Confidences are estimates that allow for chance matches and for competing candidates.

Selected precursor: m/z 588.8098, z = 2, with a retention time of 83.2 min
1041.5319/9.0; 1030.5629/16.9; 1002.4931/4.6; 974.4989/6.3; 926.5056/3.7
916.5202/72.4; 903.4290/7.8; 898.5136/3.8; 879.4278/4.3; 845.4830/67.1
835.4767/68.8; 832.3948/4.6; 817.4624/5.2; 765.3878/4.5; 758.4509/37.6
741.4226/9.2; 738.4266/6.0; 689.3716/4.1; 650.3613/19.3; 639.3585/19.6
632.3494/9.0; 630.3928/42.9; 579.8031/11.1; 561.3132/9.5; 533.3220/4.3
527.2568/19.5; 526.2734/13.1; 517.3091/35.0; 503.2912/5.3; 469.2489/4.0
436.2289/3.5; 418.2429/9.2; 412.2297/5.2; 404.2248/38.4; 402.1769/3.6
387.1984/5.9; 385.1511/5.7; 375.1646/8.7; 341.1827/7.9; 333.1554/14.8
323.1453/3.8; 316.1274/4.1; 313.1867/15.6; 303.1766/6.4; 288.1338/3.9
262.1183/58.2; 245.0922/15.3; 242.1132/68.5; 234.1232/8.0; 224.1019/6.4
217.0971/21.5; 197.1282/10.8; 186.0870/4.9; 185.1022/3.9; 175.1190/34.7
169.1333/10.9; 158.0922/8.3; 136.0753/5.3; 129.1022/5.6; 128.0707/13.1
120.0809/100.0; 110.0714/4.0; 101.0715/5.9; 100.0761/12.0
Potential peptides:
  (+27.99)-RLNDFASAVR	0.75
Precursor neutral mass: 1175.605 Da
Annotated peaks: immonium F (120.0809), y1-NH3 (158.0922), y1 (175.1190), b1 (185.1022), b3 (412.2297), y5 (503.2912), b4 (527.2568), prec-H2O²⁺ (579.8031), y6-H2O (632.3494), y6 (650.3613), y7 (765.3878), b7 (832.3948), y8 (879.4278), b8 (903.4290), y9-H2O (974.4989), b9 (1002.4931)

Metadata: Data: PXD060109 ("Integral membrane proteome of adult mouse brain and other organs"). The sample under study is from Mus musculus. Sample details: genotype: wild type; material: skeletal muscle; extract: integral membrane fraction (carbonate-extracted); time: adult. Digestion: trypsin.